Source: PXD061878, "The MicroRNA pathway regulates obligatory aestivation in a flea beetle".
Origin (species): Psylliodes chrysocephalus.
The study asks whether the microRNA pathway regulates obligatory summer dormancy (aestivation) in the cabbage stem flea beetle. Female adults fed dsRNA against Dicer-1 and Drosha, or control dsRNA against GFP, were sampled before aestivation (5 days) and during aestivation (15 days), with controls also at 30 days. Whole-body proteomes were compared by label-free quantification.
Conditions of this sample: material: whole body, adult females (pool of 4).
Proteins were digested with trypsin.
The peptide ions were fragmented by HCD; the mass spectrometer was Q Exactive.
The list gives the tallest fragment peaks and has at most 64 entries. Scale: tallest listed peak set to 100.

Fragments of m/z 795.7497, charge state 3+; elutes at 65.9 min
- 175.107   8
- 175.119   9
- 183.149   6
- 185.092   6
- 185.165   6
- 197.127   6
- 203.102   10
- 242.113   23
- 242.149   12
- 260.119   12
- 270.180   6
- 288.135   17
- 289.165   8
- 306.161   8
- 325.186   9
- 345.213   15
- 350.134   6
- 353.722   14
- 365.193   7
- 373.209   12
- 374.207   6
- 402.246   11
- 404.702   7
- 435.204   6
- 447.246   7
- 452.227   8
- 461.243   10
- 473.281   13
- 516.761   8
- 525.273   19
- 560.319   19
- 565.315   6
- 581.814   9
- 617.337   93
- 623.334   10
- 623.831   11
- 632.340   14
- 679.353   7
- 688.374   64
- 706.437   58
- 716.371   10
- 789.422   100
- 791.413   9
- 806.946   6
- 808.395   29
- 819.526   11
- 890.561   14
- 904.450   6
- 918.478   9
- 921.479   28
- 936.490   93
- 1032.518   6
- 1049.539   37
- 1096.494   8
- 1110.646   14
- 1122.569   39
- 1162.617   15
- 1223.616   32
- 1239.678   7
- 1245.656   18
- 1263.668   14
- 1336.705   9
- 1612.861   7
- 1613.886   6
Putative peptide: LNHSLNELQITWFTAGSALNR
Certainty: secure, 99%
Runners-up: none found
Elemental formula: C106H165N31O32
Matched intensity: 73%
Bond coverage: 18 of 20
Observed mass: 2384.227 Da
Matched peaks:
- 175.107   8 unassigned
- 175.119   9 y1
- 183.149   6 unassigned
- 185.092   6 unassigned
- 185.165   6 unassigned
- 197.127   6 unassigned
- 203.102   10 unassigned
- 242.113   23 unassigned
- 242.149   12 internal-LQ
- 260.119   12 unassigned
- 270.180   6 unassigned
- 288.135   17 internal-TW
- 289.165   8 y2
- 306.161   8 unassigned
- 325.186   9 unassigned
- 345.213   15 unassigned
- 350.134   6 unassigned
- 353.722   14 unassigned
- 365.193   7 b3
- 373.209   12 unassigned
- 374.207   6 unassigned
- 402.246   11 y3
- 404.702   7 b7(2+)
- 435.204   6 b4-NH3
- 447.246   7 unassigned
- 452.227   8 b4
- 461.243   10 b8(2+)
- 473.281   13 y4
- 516.761   8 b9-NH3(2+)
- 525.273   19 b9(2+)
- 560.319   19 y5
- 565.315   6 b5
- 581.814   9 b10(2+)
- 617.337   93 y6
- 623.334   10 b11-H2O(2+)
- 623.831   11 b11-NH3(2+)
- 632.340   14 b11(2+)
- 679.353   7 b6
- 688.374   64 y7
- 706.437   58 unassigned
- 716.371   10 b12-H2O(2+)
- 789.422   100 y8
- 791.413   9 unassigned
- 806.946   6 unassigned
- 808.395   29 b7
- 819.526   11 unassigned
- 890.561   14 unassigned
- 904.450   6 b8-NH3
- 918.478   9 y9-H2O
- 921.479   28 b8
- 936.490   93 y9
- 1032.518   6 b9-NH3
- 1049.539   37 b9
- 1096.494   8 unassigned
- 1110.646   14 unassigned
- 1122.569   39 y10
- 1162.617   15 b10
- 1223.616   32 y11
- 1239.678   7 unassigned
- 1245.656   18 b11-H2O
- 1263.668   14 b11
- 1336.705   9 y12
- 1612.861   7 unassigned
- 1613.886   6 unassigned